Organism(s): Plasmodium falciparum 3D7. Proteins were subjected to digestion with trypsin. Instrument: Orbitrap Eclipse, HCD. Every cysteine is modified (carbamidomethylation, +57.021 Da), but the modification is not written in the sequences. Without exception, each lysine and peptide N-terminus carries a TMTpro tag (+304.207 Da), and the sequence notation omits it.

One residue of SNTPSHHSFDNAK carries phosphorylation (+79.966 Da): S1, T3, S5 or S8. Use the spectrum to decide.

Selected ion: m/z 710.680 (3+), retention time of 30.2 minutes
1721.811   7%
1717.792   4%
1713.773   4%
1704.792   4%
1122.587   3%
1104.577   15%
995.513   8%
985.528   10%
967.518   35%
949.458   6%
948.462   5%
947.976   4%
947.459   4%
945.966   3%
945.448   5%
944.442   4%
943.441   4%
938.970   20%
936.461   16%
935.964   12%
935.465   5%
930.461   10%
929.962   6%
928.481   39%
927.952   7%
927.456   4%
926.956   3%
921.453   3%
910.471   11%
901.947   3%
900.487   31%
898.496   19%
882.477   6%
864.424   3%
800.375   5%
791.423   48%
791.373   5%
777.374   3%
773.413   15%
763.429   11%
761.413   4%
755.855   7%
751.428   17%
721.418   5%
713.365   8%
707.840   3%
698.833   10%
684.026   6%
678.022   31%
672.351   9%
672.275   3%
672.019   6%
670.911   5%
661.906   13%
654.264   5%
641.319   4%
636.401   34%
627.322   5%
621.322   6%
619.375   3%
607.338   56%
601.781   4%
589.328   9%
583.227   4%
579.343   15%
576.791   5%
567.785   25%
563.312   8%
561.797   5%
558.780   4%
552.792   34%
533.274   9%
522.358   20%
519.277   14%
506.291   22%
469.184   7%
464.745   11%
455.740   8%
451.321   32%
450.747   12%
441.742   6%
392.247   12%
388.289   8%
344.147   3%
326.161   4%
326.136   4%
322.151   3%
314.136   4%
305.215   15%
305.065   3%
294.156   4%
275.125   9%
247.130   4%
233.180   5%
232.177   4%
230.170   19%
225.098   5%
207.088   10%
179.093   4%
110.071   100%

Modified at S8: SNTPSHHS[Phospho]FDNAK. The evidence from b6(2+) at 464.745, b5 at 791.423 and b6 at 928.481 fits S8 and not S5. Putting the modification on S8 matches b3 at 607.338, b5 at 791.423 and b6 at 928.481; putting it on T3 does not. Supporting ion data: b3 at 607.338, b5 at 791.423 and b6 at 928.481. Fit: S8, not S1.

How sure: firm
Matched peaks: 110.07 is immonium H, 607.34 is b3, 791.42 is b5, 928.48 is b6, 967.52 is y6-98, 636.40 is y3, 552.79 is y7-98(2+), 451.32 is y1, 678.02 is precursor-98(3+), 900.49 is a6, 567.79 is b8-98(2+), 506.29 is b2, 522.36 is y2, 898.50 is y5, 751.43 is y4, 773.41 is b5-18, 579.34 is a3, 1104.58 is y7-98, 305.22 is tag ion, 392.25 is b1, 763.43 is a5, 464.75 is b6(2+), 910.47 is b6-18, 698.83 is b10-98(2+), 207.09 is internal SH-18, 533.27 is b7(2+), 275.13 is internal HH, 589.33 is b3-18, 713.37 is y10-98(2+), 455.74 is b6-18(2+), 755.86 is b11-98(2+), 621.32 is y8-98(2+), 225.10 is internal SH, 791.37 is b12-98(2+), 601.78 is y7(2+), 641.32 is b9-98(2+), 247.13 is internal HH-28, 305.07 is internal HS[Phospho], 619.38 is y3-17, 322.15 is internal PSH